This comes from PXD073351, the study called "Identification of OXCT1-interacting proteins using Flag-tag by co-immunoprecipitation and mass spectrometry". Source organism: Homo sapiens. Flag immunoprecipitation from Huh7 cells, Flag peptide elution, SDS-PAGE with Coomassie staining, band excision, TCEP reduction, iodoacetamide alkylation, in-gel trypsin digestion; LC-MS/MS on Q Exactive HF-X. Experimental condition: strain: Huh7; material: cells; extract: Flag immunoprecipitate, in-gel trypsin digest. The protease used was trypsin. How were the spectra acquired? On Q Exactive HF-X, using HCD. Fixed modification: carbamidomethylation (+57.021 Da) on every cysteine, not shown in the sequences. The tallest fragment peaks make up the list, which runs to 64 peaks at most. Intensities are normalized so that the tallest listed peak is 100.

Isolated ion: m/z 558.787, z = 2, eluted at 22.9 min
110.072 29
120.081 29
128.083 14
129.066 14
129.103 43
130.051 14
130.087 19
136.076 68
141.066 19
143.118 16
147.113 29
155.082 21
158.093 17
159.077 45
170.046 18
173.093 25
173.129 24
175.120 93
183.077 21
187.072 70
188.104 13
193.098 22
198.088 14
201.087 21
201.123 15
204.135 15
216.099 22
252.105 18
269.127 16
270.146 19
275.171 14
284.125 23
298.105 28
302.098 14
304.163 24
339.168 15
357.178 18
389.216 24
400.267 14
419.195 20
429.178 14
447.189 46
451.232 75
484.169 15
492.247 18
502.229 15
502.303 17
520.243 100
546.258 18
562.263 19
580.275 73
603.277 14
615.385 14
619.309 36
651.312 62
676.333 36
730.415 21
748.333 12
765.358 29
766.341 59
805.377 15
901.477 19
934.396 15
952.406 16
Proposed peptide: EADADLINAGK
Probability correct: 99%
Next best: none close
Matched intensity: 17%
Source protein: Succinyl-CoA:3-ketoacid coenzyme A transferase 1, mitochondrial (OXCT1, P55809)
Residues: 358-368
Residues whose order the peaks leave open: E1-A2, D3-A4
Labelled peaks: 129.103 is y1-H2O; 130.087 is y1-NH3; 147.113 is y1; 173.093 is a2; 183.077 is b2-H2O; 201.087 is b2; 204.135 is y2; 275.171 is y3; 298.105 is b3-H2O; 389.216 is y4; 484.169 is b5-H2O; 502.303 is y5; 615.385 is y6; 730.415 is y7